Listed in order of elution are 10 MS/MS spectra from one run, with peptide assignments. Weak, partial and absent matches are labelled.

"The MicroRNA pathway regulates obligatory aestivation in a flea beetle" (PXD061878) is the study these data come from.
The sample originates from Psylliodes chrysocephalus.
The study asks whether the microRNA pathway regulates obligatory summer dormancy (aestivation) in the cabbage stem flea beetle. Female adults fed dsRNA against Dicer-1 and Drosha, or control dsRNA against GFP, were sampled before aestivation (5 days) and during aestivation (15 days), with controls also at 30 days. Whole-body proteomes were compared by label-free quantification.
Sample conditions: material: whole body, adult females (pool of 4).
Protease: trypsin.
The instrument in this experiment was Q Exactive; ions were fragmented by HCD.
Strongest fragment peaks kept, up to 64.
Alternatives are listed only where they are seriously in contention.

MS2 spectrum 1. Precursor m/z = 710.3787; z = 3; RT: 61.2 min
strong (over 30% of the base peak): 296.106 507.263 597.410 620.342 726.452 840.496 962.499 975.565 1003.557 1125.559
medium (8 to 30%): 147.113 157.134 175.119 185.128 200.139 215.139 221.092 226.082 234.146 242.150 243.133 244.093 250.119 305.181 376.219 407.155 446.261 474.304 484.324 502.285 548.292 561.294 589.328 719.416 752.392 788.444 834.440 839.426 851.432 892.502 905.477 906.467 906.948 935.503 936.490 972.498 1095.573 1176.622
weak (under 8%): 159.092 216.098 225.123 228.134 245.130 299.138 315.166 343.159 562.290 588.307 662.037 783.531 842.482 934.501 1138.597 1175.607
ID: RLTILENYYGADVIMAASK isolated at M+1 (confidence 99%)
Precursor neutral mass: 2128.114 Da (M+1 peak)
Explained peaks: 147.113 (y1) | 215.139 (int. LT) | 216.098 (int. EN-CO) | 221.092 (int. YG) | 225.123 (int. LE-H2O) | 226.082 (int. EN-H2O) | 234.146 (y2) | 243.133 (int. LE) | 244.093 (int. EN) | 245.130 (y5-H2O^2) | 305.181 (y3) | 343.159 (int. GADV) | 376.219 (y4) | 407.155 (int. ENY) | 484.324 (b4) | 502.285 (b8^2) | 507.263 (y5) | 597.410 (b5) | 620.342 (y6) | 719.416 (y7) | 726.452 (b6) | 834.440 (y8) | 840.496 (b7) | 905.477 (y9) | 962.499 (y10) | 975.565 (a8) | 1003.557 (b8) | 1125.559 (y11)

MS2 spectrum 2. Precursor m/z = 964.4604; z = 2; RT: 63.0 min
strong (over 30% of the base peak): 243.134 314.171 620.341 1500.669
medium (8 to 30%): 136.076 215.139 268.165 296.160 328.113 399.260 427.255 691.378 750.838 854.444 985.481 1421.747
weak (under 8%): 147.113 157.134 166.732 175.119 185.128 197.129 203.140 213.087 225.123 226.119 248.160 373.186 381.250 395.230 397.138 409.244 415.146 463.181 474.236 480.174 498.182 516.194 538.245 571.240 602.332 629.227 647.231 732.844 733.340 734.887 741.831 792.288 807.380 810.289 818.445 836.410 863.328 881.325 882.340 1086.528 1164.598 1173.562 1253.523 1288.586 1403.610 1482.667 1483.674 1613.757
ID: ELALPDDSTMYAPQFTK isolated at M+1 (confidence 99%)
Precursor neutral mass: 1926.906 Da (M+1 peak)
Explained peaks: 136.076 (immonium Y) | 147.113 (y1) | 157.134 (int. LA-CO) | 185.128 (int. LA) | 213.087 (int. PD) | 215.139 (a2) | 225.123 (b2-H2O) | 226.119 (int. PQ) | 243.134 (b2) | 248.160 (y2) | 296.160 (b3-H2O) | 314.171 (b3) | 328.113 (int. PDD) | 373.186 (int. PQF) | 395.230 (y3) | 399.260 (a4) | 409.244 (b4-H2O) | 415.146 (int. PDDS) | 427.255 (b4) | 474.236 (int. PQFT) | 516.194 (int. PDDST) | 602.332 (y5-H2O) | 620.341 (y5) | 647.231 (int. PDDSTM) | 691.378 (y6) | 741.831 (y13-H2O^2) | 750.838 (y13^2) | 807.380 (y14^2) | 854.444 (y7) | 985.481 (y8) | 1086.528 (y9) | 1173.562 (y10) | 1288.586 (y11) | 1403.610 (y12) | 1482.667 (y13-H2O) | 1483.674 (y13-H2O+i) | 1500.669 (y13) | 1613.757 (y14)

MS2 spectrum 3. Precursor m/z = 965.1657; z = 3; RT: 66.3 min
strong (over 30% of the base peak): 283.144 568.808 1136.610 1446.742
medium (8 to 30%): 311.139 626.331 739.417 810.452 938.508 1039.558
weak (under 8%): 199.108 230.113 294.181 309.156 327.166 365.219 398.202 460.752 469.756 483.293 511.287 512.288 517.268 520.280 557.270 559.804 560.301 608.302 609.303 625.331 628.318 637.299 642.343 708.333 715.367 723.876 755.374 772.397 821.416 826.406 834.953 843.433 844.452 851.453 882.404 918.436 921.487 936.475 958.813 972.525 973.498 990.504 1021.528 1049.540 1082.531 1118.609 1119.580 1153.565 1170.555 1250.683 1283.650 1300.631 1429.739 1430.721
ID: SKSKSSSGATVVPVC[Carbamidomethyl]LPLC[Carbamidomethyl]C[Carbamidomethyl]GLPC[Carbamidomethyl]TIL isolated at M+2 (confidence 25%); or LIPQSQDFEEILGIRDTDSIDTFIK (confidence 5%); or something unlisted (confidence 70%)
The evidence is split between these peptides.
Precursor neutral mass: 2892.475 Da (M+2 peak)
Explained peaks, assuming the first: 199.108 (b2-NH3) | 560.301 (b12^2) | 843.433 (b17^2) | 958.813 (precursor-NH3^3) | 1119.580 (b12)

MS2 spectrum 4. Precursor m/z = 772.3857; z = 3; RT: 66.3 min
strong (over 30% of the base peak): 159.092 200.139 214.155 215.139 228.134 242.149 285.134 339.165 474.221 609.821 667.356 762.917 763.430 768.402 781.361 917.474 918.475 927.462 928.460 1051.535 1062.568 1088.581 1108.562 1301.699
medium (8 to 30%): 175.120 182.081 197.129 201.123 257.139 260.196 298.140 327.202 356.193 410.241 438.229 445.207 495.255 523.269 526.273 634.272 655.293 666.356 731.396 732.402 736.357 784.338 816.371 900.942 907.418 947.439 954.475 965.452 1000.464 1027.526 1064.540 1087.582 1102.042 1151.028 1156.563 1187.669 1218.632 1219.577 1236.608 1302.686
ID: LWHTENPSIQGPWTPFTFR isolated at M+1 (confidence 99%)
Precursor neutral mass: 2314.135 Da (M+1 peak)
Explained peaks: 159.092 (immonium W) | 175.120 (y1) | 474.221 (b8-H2O^2) | 526.273 (y8^2) | 666.356 (y11-H2O^2) | 667.356 (y5) | 768.402 (y6) | 781.361 (b6) | 947.439 (b8-H2O) | 954.475 (y7) | 965.452 (b8) | 1051.535 (y8) | 1108.562 (y9) | 1219.577 (y10-NH3) | 1236.608 (y10)

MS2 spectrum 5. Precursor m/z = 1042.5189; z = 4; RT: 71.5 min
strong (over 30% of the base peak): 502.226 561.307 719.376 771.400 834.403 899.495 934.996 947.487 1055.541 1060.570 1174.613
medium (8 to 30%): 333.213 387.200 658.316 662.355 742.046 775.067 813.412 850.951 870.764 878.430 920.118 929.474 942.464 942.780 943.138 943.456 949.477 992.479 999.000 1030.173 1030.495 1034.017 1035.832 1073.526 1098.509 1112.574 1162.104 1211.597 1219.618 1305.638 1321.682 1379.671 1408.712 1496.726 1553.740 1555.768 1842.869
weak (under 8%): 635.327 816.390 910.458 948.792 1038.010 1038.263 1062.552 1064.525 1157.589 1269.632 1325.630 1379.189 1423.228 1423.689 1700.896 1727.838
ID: RTEN[Deamidated]GVLKPGTDKENDQLLNVDGDFSFNLLDGTPMSVK isolated at M+2 (confidence 90%)
Precursor neutral mass: 4166.046 Da (M+2 peak)
Explained peaks: 333.213 (y3) | 387.200 (b3) | 502.226 (b4) | 561.307 (y5) | 635.327 (b12^2) | 658.316 (b6) | 662.355 (y6) | 719.376 (y7) | 742.046 (b20^3) | 771.400 (b7) | 775.067 (b21^3) | 813.412 (b22^3) | 816.390 (y8-H2O) | 834.403 (y8) | 870.764 (b24^3) | 878.430 (b16^2) | 899.495 (b8) | 929.474 (y9-H2O) | 942.464 (b17^2) | 947.487 (y9) | 948.792 (b26^3) | 999.000 (b18^2) | 1035.832 (b28^3) | 1055.541 (b19^2) | 1060.570 (y10) | 1073.526 (b29^3) | 1112.574 (b20^2) | 1157.589 (y11-NH3) | 1162.104 (b21^2) | 1174.613 (y11) | 1219.618 (b22^2) | 1305.638 (b24^2) | 1321.682 (y12) | 1408.712 (y13) | 1727.838 (y16) | 1842.869 (y17)

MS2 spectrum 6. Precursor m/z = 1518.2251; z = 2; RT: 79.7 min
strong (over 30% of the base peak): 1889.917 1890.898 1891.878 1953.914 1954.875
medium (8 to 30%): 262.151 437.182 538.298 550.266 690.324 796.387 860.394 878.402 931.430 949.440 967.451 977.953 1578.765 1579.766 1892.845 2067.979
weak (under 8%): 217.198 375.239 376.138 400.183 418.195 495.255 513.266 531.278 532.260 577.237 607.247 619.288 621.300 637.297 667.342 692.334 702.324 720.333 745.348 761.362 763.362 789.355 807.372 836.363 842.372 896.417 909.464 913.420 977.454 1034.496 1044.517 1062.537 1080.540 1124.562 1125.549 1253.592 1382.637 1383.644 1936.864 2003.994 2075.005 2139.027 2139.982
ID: SYWLSTSAAIPMM[Oxidation]PVEESQIEEYISR isolated at M+2 (confidence 70%); or SYWLSTSAAIPM[Oxidation]MPVEESQIEEYISR isolated at M+2 (confidence 25%)
The fragments leave the site open.
Precursor neutral mass: 3034.436 Da (M+2 peak)
Explained peaks, assuming the first: 262.151 (y2) | 375.239 (y3) | 376.138 (int. PMM[Oxidation]) | 437.182 (b3) | 532.260 (b4-H2O) | 538.298 (y4) | 550.266 (b4) | 619.288 (b5-H2O) | 637.297 (b5) | 667.342 (y5) | 720.333 (b6-H2O) | 796.387 (y6) | 807.372 (b7-H2O) | 878.402 (b8-H2O) | 896.417 (b8) | 909.464 (y7) | 949.440 (b9-H2O) | 967.451 (b9) | 977.454 (y16^2) | 977.953 (y16^2+i) | 1062.537 (b10-H2O) | 1080.540 (b10) | 1124.562 (y9) | 1253.592 (y10) | 1382.637 (y11) | 1383.644 (y24-NH3^2) | 1578.765 (y13) | 1579.766 (y13+i) | 1891.878 (b17-H2O) | 1936.864 (y16-NH3) | 1953.914 (y16)

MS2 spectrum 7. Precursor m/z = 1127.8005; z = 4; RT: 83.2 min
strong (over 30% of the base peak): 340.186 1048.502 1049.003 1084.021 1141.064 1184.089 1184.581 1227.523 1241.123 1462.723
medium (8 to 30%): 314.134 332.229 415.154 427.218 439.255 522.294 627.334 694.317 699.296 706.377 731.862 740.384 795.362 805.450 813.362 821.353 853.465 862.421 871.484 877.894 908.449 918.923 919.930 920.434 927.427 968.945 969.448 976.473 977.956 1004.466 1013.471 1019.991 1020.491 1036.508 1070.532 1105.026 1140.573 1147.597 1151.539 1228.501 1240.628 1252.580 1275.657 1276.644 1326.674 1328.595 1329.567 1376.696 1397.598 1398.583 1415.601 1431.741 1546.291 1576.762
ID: NDANPATHC[Carbamidomethyl]FVTSPELVTALSIAGSLDFNPLTDQLTSC[Carbamidomethyl]DGKK isolated at M+3 (confidence 90%)
Precursor neutral mass: 4507.173 Da (M+3 peak)
Explained peaks: 314.134 (int. SPE) | 332.229 (y3) | 340.186 (int. PEL) | 415.154 (b4) | 427.218 (int. SPEL) | 439.255 (int. PELV) | 694.317 (y6) | 699.296 (b13-H2O^2) | 731.862 (y13^2) | 795.362 (y7) | 821.353 (b8) | 862.421 (y15^2) | 877.894 (b16^2) | 908.449 (y8) | 918.923 (b17-NH3^2) | 919.930 (y16^2) | 920.434 (y16^2+i) | 927.427 (b17^2) | 968.945 (b18-H2O^2) | 969.448 (b18-NH3^2) | 976.473 (y17^2) | 977.956 (b18^2) | 1004.466 (b19-H2O^2) | 1013.471 (b19^2) | 1019.991 (y18^2) | 1020.491 (y18^2+i) | 1036.508 (y9) | 1048.502 (y19^2) | 1049.003 (y19^2+i) | 1084.021 (y20^2) | 1105.026 (b21-NH3^2) | 1140.573 (y21^2) | 1151.539 (y10) | 1184.089 (y22^2) | 1184.581 (y22^2+i) | 1227.523 (b11) | 1240.628 (y23^2) | 1241.123 (y23^2+i) | 1252.580 (y11) | 1326.674 (y25^2) | 1397.598 (b13-H2O) | 1398.583 (b13-NH3) | 1415.601 (b13) | 1462.723 (y13) | 1576.762 (y14)

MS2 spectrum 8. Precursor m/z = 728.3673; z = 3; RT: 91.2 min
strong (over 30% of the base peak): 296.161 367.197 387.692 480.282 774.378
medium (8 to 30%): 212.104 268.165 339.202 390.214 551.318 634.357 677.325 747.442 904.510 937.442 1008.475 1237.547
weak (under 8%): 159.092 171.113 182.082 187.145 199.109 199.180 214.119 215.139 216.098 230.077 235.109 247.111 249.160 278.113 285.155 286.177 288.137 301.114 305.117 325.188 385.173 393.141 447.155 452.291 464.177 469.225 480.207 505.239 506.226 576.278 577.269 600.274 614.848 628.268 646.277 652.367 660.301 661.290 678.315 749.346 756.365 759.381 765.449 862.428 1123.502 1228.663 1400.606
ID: QLAALATLYNDAYPTADGWK isolated at M+1 (confidence 90%); or Q[Deamidated]LAALATLYNDAYPTADGWK (confidence 5%)
A deamidated peptide is hard to tell from a heavier isotope of the unmodified one.
Precursor neutral mass: 2182.080 Da (M+1 peak)
Explained peaks, assuming the first: 159.092 (immonium W) | 171.113 (int. PT-CO) | 187.145 (int. TL-CO) | 199.109 (int. PT) | 215.139 (int. TL) | 230.077 (int. ND) | 235.109 (int. AY) | 268.165 (int. LAT-H2O) | 278.113 (int. YN) | 286.177 (int. LAT) | 296.161 (b3-NH3) | 301.114 (int. NDA) | 367.197 (b4-NH3) | 385.173 (int. PTAD) | 387.692 (y7^2) | 390.214 (y3) | 393.141 (int. YND) | 464.177 (int. YNDA) | 469.225 (y8^2) | 480.282 (b5-NH3) | 505.239 (y4) | 506.226 (int. LYND) | 551.318 (b6-NH3) | 576.278 (y5) | 628.268 (int. PTADGW) | 652.367 (b7-NH3) | 660.301 (y6-NH3) | 677.325 (y6) | 756.365 (y7-H2O) | 765.449 (b8-NH3) | 774.378 (y7) | 937.442 (y8) | 1008.475 (y9) | 1123.502 (y10) | 1237.547 (y11) | 1400.606 (y12)

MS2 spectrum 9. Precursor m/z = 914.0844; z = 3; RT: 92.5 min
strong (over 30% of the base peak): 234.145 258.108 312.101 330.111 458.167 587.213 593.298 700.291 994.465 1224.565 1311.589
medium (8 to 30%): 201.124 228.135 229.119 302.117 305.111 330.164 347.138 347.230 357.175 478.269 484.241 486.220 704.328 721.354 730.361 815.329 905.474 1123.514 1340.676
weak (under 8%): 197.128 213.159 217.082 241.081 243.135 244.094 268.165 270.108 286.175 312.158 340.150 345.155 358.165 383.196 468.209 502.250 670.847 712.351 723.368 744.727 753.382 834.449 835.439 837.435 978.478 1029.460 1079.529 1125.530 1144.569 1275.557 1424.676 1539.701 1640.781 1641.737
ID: C[Pyro-carbamidomethyl]SVQELDITATDLSTEC[Carbamidomethyl]LQDMLSK (confidence 70%); or something unlisted (confidence 30%)
Precursor neutral mass: 2739.231 Da
Explained peaks: 201.124 (int. LS) | 217.082 (int. TD) | 228.135 (int. VQ) | 229.119 (int. LD) | 234.145 (y2) | 243.135 (int. EL) | 244.094 (int. QD) | 258.108 (int. QE) | 268.165 (int. ITA-H2O) | 286.175 (int. ITA) | 302.117 (a3) | 312.101 (b3-H2O) | 312.158 (int. DIT-H2O) | 330.111 (b3) | 330.164 (int. DIT) | 347.230 (y3) | 357.175 (int. VQE) | 458.167 (b4) | 478.269 (y4) | 486.220 (int. QELD) | 587.213 (b5) | 593.298 (y5) | 700.291 (b6) | 704.328 (y6-NH3) | 721.354 (y6) | 815.329 (b7) | 834.449 (y7) | 994.465 (y8) | 1029.460 (b9) | 1123.514 (y9) | 1224.565 (y10) | 1311.589 (y11) | 1424.676 (y12) | 1539.701 (y13)

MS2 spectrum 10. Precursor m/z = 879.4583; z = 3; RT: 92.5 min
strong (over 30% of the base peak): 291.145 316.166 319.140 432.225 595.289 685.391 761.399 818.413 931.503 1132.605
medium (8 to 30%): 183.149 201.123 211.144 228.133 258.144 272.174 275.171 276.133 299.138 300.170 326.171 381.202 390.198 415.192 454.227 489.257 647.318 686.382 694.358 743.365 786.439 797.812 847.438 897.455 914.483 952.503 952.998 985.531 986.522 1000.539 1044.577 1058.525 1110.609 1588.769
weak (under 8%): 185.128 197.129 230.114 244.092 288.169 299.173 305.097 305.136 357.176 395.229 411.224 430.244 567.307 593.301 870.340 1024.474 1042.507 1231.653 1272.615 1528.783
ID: IWISN[Deamidated]GGLAEIM[Oxidation]TVFAQTPVVDQK isolated at M+2 (confidence 90%)
Precursor neutral mass: 2635.353 Da (M+2 peak)
Explained peaks: 228.133 (int. GGL) | 258.144 (y2-NH3) | 272.174 (a2) | 275.171 (y2) | 299.173 (int. GGLA) | 300.170 (b2) | 390.198 (y3) | 411.224 (int. PVVD) | 489.257 (y4) | 685.391 (y6) | 786.439 (y7) | 897.455 (y8-NH3) | 914.483 (y8) | 985.531 (y9) | 1042.507 (b10) | 1132.605 (y10) | 1231.653 (y11)